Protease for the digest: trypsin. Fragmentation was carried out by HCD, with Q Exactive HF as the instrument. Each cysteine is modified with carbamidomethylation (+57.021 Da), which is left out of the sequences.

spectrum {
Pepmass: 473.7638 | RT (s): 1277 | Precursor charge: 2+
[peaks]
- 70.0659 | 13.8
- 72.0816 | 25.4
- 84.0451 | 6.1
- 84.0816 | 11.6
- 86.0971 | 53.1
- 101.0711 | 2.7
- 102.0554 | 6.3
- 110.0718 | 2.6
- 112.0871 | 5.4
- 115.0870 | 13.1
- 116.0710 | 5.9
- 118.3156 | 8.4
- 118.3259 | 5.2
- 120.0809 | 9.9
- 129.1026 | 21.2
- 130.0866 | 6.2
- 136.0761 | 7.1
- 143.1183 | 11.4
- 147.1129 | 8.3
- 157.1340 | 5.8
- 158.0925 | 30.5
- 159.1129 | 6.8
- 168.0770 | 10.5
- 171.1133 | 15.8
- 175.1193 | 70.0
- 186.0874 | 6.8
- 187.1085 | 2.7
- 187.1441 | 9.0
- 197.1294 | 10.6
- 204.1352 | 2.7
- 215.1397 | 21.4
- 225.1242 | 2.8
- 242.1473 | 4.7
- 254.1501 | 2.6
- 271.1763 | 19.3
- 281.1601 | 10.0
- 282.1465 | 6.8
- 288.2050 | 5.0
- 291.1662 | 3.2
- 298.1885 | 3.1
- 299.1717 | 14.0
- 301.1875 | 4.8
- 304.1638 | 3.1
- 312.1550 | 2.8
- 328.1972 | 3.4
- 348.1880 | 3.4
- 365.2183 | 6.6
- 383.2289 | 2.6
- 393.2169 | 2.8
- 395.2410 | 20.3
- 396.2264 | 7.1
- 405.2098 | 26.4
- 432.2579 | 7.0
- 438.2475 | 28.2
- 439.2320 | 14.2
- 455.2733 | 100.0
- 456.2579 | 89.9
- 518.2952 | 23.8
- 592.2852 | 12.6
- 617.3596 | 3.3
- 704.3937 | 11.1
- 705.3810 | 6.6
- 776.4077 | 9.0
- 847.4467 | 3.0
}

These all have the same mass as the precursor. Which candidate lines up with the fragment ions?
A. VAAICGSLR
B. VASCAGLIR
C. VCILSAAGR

A, i.e. VAAICGSLR. Ion matches (b and y): 9 for A, 5 for B and 2 for C.

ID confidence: 99%
Identified fragments: 175.1193 [y1]; 288.2050 [y2]; 432.2579 [y4]; 592.2852 [y5]; 705.3810 [y6]; 776.4077 [y7]; 847.4467 [y8]; 171.1133 [b2]; 242.1473 [b3]; 158.0925 [y1-NH3]; 271.1763 [y2-NH3]; 143.1183 [a2]; 72.0816 [Imm-V]; 86.0971 [Imm-L/I]; 112.0871 [Imm-R-NH3]